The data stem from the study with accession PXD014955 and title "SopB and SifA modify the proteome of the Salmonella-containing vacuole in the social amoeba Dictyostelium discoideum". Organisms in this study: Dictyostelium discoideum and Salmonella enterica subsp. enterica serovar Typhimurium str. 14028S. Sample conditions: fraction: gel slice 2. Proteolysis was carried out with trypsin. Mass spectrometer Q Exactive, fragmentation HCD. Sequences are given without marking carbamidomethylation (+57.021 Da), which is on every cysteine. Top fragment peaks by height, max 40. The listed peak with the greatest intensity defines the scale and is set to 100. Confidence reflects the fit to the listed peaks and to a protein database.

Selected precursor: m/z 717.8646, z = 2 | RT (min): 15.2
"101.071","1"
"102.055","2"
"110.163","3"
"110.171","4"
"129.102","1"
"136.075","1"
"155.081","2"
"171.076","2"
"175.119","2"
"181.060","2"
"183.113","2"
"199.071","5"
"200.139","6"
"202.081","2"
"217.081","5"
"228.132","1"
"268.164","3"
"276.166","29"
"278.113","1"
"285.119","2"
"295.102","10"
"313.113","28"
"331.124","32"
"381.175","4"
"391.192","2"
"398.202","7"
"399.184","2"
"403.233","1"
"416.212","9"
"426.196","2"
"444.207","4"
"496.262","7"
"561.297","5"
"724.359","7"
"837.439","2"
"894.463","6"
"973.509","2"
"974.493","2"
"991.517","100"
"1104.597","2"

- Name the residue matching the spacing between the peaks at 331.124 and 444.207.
  The spacing comes out at 113.083. That corresponds to leucine or isoleucine (L/I), residue mass 113.084.

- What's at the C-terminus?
  R, arginine.

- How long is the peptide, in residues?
  The peptide has 13 residues.

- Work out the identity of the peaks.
  102.055 a1, 136.075 imm. Y, 155.081 internal-PG, 175.119 y1, 199.071 b2-H2O, 200.139 internal-NI-CO, 202.081 internal-SN, 217.081 b2, 228.132 internal-NI, 268.164 internal-IPG, 276.166 y2, 313.113 b3-H2O, 331.124 b3, 391.192 y3, 416.212 a4, 426.196 b4-H2O, 444.207 b4, 496.262 y9(2+), 561.297 y5, 724.359 y6, 837.439 y7, 894.463 y8, 973.509 y9-H2O, 974.493 y9-NH3, 991.517 y9, 1104.597 y10

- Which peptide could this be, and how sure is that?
  ESNIPGLYGIDTR
Conf.: 0.99
Other candidates: n/a

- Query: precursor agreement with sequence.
  Taking 717.8648 as the calculated m/z, the error equals -0.3 ppm.

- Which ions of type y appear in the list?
  y1, y2, y3, y5, y6, y7, y8, y9 and y10.